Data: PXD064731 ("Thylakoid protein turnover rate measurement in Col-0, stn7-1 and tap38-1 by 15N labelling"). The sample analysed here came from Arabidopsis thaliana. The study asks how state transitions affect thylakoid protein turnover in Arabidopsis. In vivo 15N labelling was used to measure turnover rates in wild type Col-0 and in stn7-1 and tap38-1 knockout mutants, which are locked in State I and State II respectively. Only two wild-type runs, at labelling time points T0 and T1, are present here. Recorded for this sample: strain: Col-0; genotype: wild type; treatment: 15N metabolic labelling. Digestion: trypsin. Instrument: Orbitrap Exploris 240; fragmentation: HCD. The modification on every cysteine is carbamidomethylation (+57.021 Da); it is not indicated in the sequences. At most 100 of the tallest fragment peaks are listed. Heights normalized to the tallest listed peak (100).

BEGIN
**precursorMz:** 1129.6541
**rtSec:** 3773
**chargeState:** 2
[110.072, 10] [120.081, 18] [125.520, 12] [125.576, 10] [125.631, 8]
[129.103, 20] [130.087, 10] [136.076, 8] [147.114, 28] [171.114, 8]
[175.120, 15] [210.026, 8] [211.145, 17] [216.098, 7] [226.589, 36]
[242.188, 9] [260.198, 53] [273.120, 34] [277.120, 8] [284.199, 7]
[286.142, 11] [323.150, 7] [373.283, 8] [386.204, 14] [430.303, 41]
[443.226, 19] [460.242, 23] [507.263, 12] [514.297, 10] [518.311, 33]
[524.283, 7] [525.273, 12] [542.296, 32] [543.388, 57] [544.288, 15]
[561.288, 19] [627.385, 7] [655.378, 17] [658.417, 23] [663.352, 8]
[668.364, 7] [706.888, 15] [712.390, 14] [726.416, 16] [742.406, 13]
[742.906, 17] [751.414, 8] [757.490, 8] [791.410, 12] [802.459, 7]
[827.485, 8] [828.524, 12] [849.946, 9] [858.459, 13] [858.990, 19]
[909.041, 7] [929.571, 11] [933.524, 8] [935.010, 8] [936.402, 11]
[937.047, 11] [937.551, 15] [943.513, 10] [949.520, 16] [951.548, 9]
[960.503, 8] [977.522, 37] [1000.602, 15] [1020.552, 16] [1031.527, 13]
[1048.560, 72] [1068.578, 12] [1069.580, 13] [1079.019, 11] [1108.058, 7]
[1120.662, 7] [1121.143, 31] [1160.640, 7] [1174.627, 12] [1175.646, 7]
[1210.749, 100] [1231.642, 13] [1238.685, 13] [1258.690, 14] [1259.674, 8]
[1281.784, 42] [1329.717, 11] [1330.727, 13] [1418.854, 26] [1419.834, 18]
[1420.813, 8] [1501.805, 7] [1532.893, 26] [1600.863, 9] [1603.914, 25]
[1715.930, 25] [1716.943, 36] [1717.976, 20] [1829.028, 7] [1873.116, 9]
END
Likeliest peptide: SGQIGVLANHAPIATAVDIGILK - almost certain
Modified residues: none | Formula: C101H172N28O30 | Monoisotopic mass: 2257.2794 Da | Precursor mass error: +6.3 ppm | Matched intensity: 71% | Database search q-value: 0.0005 | Species: Arabidopsis thaliana | Observed mass: 2257.294 Da | Residues the ladder does not order: S1-Q3, P12-I13
Ion assignments:
110.072: immonium H
129.103: y(1)-H2O
130.087: y(1)-NH3
147.114: y(1)
171.114: internal IG
211.145: internal PI
242.188: y(2)-H2O
260.198: y(2)
273.120: b(3)
284.199: internal VLA
286.142: internal AVD
323.150: internal ANH
373.283: y(3)
386.204: b(4)
430.303: y(4)
443.226: b(5)
514.297: a(6)
524.283: b(6)-H2O
525.273: b(6)-NH3
542.296: b(6)
543.388: y(5)
627.385: a(7)
655.378: b(7)
658.417: y(6)
706.888: b(15)-H2O++
726.416: b(8)
742.406: b(16)-H2O++
742.906: b(16)-NH3++
751.414: b(16)++
757.490: y(7)
802.459: y(16)++
828.524: y(8)
849.946: b(18)-NH3++
858.459: b(18)++
858.990: y(17)++
929.571: y(9)
935.010: b(20)-NH3++
937.047: y(19)++
937.551: y(19)++ isotope
943.513: b(20)++
949.520: a(10)
960.503: b(10)-NH3
977.522: b(10)
1000.602: y(10)
1031.527: b(11)-NH3
1048.560: b(11)
1120.662: precursor-H2O++
1121.143: precursor-NH3++
1210.749: y(12)
1258.690: b(13)
1281.784: y(13)
1329.717: b(14)
1330.727: b(14) isotope
1418.854: y(14)
1501.805: b(16)
1532.893: y(15)
1600.863: b(17)
1603.914: y(16)
1715.930: b(18)
1716.943: b(18) isotope
1873.116: y(19)